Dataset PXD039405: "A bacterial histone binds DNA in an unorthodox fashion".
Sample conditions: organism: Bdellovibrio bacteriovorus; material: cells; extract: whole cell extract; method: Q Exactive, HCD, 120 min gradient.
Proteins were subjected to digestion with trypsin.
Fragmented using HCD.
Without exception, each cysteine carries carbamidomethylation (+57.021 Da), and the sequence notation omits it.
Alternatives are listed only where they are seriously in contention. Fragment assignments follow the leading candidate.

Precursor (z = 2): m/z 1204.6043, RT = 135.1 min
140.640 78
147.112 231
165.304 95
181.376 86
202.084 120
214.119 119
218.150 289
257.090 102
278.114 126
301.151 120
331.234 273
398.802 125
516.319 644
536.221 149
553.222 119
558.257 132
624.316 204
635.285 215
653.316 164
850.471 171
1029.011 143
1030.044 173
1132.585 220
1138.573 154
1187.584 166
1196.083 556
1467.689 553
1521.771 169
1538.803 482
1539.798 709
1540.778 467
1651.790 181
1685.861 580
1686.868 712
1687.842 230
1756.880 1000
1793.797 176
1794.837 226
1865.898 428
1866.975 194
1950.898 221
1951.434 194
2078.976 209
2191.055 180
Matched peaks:
1756.88 → y16
1686.87 → y15 isotope
1539.80 → y14 isotope
516.32 → y5
1685.86 → y15
1196.08 → precursor-NH3 2+
1538.80 → y14
218.15 → y2
331.23 → y3
147.11 → y1
635.29 → b6-NH3
2191.06 → b20
1793.80 → b16
1521.77 → y14-NH3
536.22 → b5-NH3
1029.01 → y19 2+
301.15 → internal-SNV
202.08 → internal-SN
214.12 → internal-NV
Likeliest peptide: FGFSNVAFANNFEIVNVGQLAK and a sodium ion in place of a proton (+21.982 Da), position not fixed by the fragments
Probability correct: 40%
Other candidates: none in contention
Neutral mass: 2407.194 Da